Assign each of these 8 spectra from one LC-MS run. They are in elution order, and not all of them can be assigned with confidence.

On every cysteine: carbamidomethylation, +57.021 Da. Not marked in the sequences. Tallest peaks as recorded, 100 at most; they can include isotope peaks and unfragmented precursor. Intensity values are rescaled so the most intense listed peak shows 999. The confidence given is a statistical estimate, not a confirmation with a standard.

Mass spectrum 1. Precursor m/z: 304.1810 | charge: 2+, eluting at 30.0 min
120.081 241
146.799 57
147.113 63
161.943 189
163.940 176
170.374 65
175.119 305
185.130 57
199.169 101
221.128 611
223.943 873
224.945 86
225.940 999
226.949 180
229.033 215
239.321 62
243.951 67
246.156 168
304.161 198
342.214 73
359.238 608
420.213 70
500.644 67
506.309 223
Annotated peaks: none made
Matches: no peptide assigned

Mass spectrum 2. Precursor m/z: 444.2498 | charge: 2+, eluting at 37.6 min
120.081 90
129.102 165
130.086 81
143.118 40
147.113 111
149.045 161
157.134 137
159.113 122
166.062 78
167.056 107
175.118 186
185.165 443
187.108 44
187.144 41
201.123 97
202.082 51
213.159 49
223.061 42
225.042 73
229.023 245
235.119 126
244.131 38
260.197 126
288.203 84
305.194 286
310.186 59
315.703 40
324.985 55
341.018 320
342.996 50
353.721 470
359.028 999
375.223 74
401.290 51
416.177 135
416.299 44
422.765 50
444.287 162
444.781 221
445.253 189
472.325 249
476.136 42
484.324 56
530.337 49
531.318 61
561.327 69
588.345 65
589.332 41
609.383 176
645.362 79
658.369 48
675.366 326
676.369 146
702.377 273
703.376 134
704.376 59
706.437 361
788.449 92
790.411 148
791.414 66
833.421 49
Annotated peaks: 175.118: y1; 288.203: y2; 401.290: y3; 530.337: y4
Matches:
#1 TGAQELLR, 0.60
#2 other, 0.40
Likely co-fragmented peptide: VINSVDIK (2+, m/z 444.26): 147.113: y1; 213.159: b2; 260.197: y2; 375.223: y3; 561.327: y5; 675.366: y6; 788.449: y7

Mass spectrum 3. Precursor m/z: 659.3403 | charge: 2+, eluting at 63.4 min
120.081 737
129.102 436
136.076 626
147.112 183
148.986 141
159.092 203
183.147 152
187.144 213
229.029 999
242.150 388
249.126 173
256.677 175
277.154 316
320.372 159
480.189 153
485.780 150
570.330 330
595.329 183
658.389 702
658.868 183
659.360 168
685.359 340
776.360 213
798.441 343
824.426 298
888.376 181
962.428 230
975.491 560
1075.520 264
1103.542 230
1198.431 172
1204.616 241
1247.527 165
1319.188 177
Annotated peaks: 129.102: y1-H2O; 147.112: y1; 242.150: b2; 570.330: b5; 975.491: y9; 1204.616: y11
Matches:
#1 LQTARPSDSQSK, 0.85
#2 other, 0.15
Elemental formula: C53H92N18O21 | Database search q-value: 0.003 | Protein's organism: Homo sapiens

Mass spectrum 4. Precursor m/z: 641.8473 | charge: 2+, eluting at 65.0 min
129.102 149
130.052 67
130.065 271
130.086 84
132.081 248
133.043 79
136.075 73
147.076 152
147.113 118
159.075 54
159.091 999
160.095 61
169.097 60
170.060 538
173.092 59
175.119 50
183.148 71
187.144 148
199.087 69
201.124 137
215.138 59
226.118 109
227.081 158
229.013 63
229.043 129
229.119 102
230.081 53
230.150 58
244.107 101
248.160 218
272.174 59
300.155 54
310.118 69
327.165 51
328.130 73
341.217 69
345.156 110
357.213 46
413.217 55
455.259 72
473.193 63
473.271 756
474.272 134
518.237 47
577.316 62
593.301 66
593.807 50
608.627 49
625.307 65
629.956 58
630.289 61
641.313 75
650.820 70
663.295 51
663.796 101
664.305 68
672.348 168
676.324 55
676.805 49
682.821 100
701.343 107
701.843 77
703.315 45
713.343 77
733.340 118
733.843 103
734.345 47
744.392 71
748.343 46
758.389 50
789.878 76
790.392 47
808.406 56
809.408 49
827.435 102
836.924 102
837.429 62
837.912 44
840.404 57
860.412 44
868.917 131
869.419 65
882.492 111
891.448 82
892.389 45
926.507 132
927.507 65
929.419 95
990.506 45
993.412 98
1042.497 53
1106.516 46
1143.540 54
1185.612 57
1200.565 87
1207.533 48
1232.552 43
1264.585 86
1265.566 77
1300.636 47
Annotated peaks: 129.102: y1-H2O; 130.086: y1-NH3; 147.113: y1; 201.124: a2; 229.119: b2; 300.155: b3; 357.213: y3-H2O; 672.348: y6; 882.492: y8
Matches:
#1 DIATPIPAEEVK, 0.60
#2 other, 0.40

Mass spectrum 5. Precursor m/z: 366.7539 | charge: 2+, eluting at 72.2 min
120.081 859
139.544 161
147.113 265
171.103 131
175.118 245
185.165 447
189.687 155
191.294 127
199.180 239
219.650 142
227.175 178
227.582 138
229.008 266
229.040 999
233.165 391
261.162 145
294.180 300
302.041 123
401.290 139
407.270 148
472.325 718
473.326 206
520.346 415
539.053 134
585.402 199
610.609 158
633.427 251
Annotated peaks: none made
Matches: not identified

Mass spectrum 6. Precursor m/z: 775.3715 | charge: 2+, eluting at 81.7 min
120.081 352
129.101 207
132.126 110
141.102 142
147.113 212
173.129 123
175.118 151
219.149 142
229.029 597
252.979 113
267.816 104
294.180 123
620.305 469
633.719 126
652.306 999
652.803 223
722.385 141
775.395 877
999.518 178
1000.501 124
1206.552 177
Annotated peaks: none made
Matches: unknown

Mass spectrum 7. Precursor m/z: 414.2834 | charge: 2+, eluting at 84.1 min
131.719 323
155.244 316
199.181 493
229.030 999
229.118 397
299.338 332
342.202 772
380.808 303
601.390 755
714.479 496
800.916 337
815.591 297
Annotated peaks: 199.181: a2; 229.118: int(LD); 342.202: b3; 601.390: y5; 714.479: y6
Matches:
#1 LLDILLK, 0.80
#2 other, 0.20

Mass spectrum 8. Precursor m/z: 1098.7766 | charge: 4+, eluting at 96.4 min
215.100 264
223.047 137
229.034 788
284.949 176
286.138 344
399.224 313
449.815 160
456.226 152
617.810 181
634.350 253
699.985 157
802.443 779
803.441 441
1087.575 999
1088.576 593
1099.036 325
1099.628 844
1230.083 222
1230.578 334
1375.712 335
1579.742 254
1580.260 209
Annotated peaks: none made
Matches: unassigned

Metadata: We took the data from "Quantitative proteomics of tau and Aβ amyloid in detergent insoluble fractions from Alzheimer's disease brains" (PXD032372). The sample analysed here came from Homo sapiens. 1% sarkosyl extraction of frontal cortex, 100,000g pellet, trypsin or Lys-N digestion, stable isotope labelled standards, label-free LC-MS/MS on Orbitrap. The sample: material: frontal cortex; clinical group: Alzheimer's disease. Digestion protease: trypsin. MS/MS on Orbitrap Eclipse, fragmentation by HCD.